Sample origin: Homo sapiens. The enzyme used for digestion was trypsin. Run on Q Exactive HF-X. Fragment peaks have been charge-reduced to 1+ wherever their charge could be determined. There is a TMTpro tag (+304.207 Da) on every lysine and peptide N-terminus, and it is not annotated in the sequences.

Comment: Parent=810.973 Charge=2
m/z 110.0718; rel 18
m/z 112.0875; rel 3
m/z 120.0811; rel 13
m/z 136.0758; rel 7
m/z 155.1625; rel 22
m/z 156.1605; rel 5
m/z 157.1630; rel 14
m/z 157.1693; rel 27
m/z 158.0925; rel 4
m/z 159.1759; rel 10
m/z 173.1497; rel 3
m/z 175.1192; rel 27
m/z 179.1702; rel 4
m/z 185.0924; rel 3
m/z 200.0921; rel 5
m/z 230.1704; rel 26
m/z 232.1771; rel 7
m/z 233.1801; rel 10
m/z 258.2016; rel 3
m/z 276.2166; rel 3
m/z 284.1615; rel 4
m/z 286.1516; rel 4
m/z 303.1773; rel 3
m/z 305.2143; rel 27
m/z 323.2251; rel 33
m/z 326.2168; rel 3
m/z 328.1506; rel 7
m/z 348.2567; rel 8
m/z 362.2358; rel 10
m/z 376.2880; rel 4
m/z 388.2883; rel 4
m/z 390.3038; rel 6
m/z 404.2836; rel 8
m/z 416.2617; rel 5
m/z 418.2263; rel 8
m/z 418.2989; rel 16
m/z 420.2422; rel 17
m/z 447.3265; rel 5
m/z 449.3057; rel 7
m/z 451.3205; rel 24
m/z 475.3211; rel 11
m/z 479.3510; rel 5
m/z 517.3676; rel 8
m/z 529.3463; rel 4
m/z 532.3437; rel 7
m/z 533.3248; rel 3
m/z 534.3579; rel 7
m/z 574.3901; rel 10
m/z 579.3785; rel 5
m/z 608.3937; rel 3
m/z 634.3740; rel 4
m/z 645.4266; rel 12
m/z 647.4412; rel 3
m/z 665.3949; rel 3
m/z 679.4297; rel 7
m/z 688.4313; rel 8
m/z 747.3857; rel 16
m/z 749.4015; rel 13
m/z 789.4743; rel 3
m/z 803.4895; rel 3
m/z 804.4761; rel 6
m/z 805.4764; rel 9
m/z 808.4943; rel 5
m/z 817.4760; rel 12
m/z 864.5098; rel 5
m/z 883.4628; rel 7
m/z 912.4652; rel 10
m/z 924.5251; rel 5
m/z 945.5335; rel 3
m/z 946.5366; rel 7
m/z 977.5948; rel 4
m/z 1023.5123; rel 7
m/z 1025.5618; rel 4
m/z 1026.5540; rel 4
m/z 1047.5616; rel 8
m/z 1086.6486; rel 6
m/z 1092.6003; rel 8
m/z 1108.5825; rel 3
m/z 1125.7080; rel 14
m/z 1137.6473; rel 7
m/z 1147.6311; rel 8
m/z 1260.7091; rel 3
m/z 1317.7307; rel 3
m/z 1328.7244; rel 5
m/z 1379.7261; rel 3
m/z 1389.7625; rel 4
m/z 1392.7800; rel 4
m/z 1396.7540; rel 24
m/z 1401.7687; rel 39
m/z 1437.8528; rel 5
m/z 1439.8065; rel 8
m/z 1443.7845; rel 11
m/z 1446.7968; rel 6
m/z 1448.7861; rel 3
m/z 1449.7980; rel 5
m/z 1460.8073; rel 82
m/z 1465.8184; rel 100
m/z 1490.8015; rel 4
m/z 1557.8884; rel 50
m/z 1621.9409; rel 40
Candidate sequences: {"GIVNEQFLLQR": "90%"}
Explained intensity: 16% | Backbone bonds with an ion: 10 of 10 | Protein match: Very long-chain specific acyl-CoA dehydrogenase, mitochondrial (ACADVL, P49748) | Species: Homo sapiens | Neutral mass: 1619.931 Da | Order not fixed by the main ion series: none
Ions assigned: {"y_1+": 175.1192, "y_2+": 303.1773, "y_3+": 416.2617, "y_4+": 529.3463, "y_6+": 804.4761, "y_8+": 1047.5616, "b_1+": 362.2358, "b_2+": 475.3211, "b_3+": 574.3901, "b_4+": 688.4313, "b_5+": 817.4760, "b_6+": 945.5335, "b_7+": 1092.6003, "y_1-NH3+": 158.0925, "y_2-NH3+": 286.1516, "a_2+": 447.3265, "a_5+": 789.4743, "imm(R-NH3)": 112.0875, "imm(F)": 120.0811, "intact tag": 305.2143}